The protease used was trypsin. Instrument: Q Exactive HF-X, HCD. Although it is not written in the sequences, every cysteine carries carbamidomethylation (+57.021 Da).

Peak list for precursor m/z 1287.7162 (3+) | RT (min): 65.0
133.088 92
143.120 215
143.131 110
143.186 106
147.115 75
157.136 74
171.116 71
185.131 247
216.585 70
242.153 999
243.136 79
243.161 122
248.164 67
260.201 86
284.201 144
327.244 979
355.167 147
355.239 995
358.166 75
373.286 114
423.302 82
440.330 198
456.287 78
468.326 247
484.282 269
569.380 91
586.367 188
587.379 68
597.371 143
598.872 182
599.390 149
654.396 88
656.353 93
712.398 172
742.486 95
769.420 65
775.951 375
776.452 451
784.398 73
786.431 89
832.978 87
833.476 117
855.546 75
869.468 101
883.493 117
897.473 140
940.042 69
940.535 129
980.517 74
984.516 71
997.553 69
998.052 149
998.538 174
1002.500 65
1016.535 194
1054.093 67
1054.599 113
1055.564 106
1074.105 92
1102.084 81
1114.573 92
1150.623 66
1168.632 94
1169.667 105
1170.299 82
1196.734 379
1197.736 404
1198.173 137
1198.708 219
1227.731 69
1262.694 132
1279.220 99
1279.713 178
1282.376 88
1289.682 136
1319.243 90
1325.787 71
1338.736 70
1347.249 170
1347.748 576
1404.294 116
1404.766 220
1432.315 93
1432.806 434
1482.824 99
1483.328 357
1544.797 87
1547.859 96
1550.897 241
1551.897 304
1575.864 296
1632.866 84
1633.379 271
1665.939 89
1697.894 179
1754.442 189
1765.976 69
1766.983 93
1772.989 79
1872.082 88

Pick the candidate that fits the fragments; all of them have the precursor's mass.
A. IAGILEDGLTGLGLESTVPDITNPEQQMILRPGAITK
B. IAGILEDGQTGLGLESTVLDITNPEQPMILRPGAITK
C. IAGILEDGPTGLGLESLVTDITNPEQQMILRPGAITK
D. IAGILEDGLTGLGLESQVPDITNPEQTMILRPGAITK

Candidate B. The matched b and y ions number 13 for A, 27 for B, 14 for C and 13 for D.

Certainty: confident
Explained peaks:
* 147.115 = y1
* 248.164 = y2
* 586.367 = y6
* 855.546 = y8
* 1196.734 = y11
* 598.872 = y11^2
* 1550.897 = y14
* 775.951 = y14^2
* 832.978 = y15^2
* 1765.976 = y16
* 883.493 = y16^2
* 940.042 = y17^2
* 997.553 = y18^2
* 1054.093 = y19^2
* 1347.249 = y25^2
* 1432.315 = y27^2
* 1482.824 = y28^2
* 1632.866 = y31^2
* 185.131 = b2
* 242.153 = b3
* 355.239 = b4
* 468.326 = b5
* 597.371 = b6
* 712.398 = b7
* 769.420 = b8
* 897.473 = b9
* 998.538 = b10
* 1055.564 = b11
* 1168.632 = b12
* 1338.736 = b14
* 654.396 = y12-17^2
* 980.517 = b10-18
* 1150.623 = b12-18
* 157.136 = a2
* 327.244 = a4
* 440.330 = a5
* 284.201 = internal GIL
* 355.167 = internal PEQ
* 358.166 = internal LED
* 776.452 = y14^2 M+1
* 833.476 = y15^2 M+1
* 998.052 = y18^2 M+1
* 1054.599 = y19^2 M+1
* 1197.736 = y11 M+1
* 1551.897 = y14 M+1
* 1633.379 = y31^2 M+1
* 1766.983 = y16 M+1